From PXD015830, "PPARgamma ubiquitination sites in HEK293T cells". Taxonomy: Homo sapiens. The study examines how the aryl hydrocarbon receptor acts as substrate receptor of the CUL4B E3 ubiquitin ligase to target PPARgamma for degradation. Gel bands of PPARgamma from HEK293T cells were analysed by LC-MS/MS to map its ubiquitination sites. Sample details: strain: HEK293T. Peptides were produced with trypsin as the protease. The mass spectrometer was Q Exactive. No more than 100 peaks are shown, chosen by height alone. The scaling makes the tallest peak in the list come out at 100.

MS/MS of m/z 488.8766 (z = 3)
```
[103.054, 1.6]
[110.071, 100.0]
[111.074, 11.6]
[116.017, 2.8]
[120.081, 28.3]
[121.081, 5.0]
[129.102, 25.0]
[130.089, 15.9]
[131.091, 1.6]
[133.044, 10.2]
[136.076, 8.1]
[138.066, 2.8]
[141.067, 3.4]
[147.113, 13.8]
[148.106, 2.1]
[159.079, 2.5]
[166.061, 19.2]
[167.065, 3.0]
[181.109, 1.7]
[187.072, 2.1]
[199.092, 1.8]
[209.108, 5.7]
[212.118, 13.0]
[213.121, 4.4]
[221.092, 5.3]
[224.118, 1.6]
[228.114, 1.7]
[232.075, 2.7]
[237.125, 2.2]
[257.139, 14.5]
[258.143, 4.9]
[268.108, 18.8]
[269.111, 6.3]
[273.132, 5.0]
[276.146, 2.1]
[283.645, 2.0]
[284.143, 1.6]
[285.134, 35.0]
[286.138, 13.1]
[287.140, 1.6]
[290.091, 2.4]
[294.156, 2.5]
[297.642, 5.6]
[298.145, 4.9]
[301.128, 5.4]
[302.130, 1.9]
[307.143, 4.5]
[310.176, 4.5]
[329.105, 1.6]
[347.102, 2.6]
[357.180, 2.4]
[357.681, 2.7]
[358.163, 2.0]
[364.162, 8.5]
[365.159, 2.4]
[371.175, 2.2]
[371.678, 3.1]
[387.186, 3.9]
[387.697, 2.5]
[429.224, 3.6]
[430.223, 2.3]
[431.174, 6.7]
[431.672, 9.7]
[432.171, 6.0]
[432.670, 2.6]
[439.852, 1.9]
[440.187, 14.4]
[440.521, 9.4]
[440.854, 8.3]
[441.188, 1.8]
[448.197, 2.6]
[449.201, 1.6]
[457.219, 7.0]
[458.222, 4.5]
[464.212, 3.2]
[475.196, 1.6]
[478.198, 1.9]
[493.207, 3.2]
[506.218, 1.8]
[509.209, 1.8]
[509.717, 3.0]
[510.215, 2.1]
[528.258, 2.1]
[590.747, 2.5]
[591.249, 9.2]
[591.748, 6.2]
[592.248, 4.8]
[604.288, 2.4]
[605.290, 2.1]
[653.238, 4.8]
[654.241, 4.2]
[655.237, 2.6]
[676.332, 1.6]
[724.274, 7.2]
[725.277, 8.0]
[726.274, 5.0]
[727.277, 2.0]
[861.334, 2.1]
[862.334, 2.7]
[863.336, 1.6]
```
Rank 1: FHYGVHAC[Carbamidomethyl]EGC[Carbamidomethyl]K (99%)
Modifications: carbamidomethylation on C8 and carbamidomethylation on C11 | Molecular formula: C63H89N19O18S2 | Calculated mass: 1463.6074 Da | Error: +0.4 ppm | Backbone bonds with an ion: 10 of 11 | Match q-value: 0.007 | Cleavage: one end was not made by the enzyme | Residues whose order the peaks leave open: G4-V5
Ion assignments: imm. H (110.071), imm. H isotope (111.074), imm. F (120.081), y1-H2O+ (129.102), imm. C(cam) (133.044), imm. Y (136.076), y1+ (147.113), int. EG (187.072), int. YG (221.092), int. AC[Carbamidomethyl] (232.075), a2+ (257.139), a2+ isotope (258.143), int. HY-CO (273.132), b2+ (285.134), b2+ isotope (286.138), b2+ 2nd isotope (287.140), int. GVH (294.156), int. HY (301.128), int. HY isotope (302.130), y2+ (307.143), int. C[Carbamidomethyl]EG (347.102), y3+ (364.162), b6++ (371.175), y7++ (431.174), y11+++ (439.852), b3+ (448.197), b3+ isotope (449.201), int. HYGV (457.219), int. HYGV isotope (458.222), y4-H2O+ (475.196), y4+ (493.207), y10++ (590.747), b5+ (604.288), y5+ (653.238), y5+ isotope (654.241), y6+ (724.274), y7+ (861.334)